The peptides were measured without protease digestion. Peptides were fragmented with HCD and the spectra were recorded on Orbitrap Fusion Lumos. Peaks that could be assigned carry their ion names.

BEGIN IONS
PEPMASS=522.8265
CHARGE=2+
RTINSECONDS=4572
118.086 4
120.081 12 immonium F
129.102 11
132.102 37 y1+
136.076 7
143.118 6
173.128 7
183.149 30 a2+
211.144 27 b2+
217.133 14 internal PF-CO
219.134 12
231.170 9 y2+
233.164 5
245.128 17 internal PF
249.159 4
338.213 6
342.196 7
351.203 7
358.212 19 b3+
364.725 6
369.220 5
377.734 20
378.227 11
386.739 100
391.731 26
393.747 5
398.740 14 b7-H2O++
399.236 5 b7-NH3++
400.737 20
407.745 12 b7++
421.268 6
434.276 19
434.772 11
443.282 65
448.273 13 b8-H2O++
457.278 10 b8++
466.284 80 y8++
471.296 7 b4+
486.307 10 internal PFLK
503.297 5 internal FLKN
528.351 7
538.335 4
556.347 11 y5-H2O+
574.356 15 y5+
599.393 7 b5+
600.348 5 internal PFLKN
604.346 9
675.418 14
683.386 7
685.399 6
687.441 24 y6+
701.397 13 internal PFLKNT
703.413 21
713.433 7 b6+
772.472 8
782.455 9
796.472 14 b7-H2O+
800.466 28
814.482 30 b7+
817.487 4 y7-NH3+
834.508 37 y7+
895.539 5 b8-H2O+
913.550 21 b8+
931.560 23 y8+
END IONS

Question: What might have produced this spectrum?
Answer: LPFLKNTVI (99%)